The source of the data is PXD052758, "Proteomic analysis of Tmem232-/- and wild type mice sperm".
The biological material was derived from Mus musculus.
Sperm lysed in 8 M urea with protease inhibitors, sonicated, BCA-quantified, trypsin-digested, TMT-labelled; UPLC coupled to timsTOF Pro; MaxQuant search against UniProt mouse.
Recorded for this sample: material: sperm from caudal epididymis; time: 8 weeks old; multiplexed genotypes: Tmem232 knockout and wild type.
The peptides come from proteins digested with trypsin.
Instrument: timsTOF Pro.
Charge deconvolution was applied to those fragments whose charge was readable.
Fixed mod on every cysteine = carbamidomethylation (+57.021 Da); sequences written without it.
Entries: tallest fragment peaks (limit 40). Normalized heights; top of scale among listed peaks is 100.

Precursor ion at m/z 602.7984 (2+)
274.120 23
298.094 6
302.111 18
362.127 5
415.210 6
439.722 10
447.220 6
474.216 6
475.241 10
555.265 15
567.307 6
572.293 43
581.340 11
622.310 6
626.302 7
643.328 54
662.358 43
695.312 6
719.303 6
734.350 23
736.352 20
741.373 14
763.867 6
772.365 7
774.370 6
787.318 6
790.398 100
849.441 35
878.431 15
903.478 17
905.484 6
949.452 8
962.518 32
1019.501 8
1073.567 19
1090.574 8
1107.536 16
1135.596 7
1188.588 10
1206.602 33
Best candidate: DWLFAPHYR [very strong, 99%]
PTMs: none; Molecular formula: C59H77N15O13; Theoretical neutral mass: 1203.5825 Da; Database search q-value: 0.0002; From protein: 26S proteasome non-ATPase regulatory subunit 6 (Psmd6, Q99JI4); Species: Mus musculus; Observed mass: 1203.582 Da
Peak assignments: 475.241 y3, 572.293 y4, 643.328 y5, 790.398 y6, 903.478 y7, 302.111 b2, 555.265 y4-NH3, 626.302 y5-NH3, 274.120 a2